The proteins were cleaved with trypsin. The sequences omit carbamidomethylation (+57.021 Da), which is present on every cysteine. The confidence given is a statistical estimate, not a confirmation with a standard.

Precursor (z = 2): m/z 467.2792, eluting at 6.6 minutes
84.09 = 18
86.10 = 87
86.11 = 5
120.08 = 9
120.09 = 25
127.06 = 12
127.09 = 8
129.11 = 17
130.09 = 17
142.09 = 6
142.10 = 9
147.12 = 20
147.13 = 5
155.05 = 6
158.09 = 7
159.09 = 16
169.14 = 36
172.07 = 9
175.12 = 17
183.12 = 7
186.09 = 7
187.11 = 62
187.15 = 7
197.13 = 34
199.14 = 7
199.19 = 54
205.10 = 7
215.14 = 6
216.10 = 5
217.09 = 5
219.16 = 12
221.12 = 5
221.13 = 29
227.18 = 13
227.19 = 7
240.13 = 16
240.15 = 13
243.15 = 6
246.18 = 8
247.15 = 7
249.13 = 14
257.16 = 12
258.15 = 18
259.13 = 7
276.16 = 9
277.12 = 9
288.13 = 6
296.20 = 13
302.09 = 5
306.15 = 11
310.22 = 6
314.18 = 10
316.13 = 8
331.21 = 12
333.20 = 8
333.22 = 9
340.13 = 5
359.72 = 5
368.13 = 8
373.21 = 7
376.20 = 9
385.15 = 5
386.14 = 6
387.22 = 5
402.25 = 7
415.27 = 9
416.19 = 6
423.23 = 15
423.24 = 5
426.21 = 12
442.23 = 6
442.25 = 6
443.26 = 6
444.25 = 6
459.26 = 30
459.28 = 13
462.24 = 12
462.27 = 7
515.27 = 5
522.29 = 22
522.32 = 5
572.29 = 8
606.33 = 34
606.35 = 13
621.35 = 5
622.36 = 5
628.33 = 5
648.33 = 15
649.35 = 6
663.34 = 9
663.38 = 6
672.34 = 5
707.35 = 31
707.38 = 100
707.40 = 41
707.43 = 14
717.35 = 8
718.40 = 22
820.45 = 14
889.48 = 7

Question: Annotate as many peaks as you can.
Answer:
ion	m/z
Imm-F	120.08
y1-NH3	158.09
y1	175.12
internal GAG	186.09
a2	199.19
b2	227.18
y2-NH3	257.16
internal TFG-H2O	288.13
internal TFG	306.15
b3-H2O	310.22
y3-NH3	314.18
y3	331.21
y4	402.25
y5-NH3	442.23
y5	459.26
y6	606.33
y7	707.38
y8	820.45

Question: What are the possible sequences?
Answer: IITFGAGVR
Chance of being right: 99%

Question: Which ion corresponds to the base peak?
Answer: The ion y7 accounts for m/z 707.38: the last 7 residues (TFGAGVR), charge 1+.

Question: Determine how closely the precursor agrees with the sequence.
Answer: Error in ppm: -0.5 (calculated m/z 467.2795).

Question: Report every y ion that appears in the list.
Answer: y1, y3, y4, y5, y6, y7 and y8.

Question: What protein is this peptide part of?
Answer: Outer membrane protein (C2842_04470, A0AAC8N0J6, Helicobacter pylori), residues 482 to 490 (other genes whose proteins hold it: 39).